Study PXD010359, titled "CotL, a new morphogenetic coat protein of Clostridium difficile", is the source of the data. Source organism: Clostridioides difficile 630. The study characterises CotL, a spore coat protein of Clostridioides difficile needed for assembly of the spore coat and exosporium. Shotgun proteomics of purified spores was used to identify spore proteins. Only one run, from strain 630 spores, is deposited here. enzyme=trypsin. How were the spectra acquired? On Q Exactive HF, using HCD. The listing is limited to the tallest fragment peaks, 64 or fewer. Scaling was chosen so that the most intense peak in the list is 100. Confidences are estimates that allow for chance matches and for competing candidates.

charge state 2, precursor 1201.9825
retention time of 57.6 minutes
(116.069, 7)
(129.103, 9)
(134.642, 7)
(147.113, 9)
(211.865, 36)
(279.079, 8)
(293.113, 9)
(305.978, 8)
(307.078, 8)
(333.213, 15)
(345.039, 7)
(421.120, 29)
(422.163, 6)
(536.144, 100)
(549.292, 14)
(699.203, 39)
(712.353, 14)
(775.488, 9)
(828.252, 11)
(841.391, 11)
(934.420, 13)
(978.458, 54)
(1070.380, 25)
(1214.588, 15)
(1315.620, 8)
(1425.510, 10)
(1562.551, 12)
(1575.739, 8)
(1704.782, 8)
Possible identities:
- C[+39.9949]YNDYEEMTHVHEYSESVK [75%]
- something else [25%]
Precursor neutral mass: 2401.950 Da
Assignments: 129.103: y(1)-H2O, 147.113: y(1), 279.079: a(2), 293.113: internal YE, 307.078: b(2), 333.213: y(3), 421.120: b(3), 536.144: b(4), 549.292: y(5), 699.203: b(5), 712.353: y(6), 828.252: b(6), 841.391: y(7), 934.420: y(15)(2+), 978.458: y(8), 1070.380: b(17)-H2O(2+), 1214.588: y(10), 1315.620: y(11), 1425.510: b(11), 1562.551: b(12), 1575.739: y(13), 1704.782: y(14)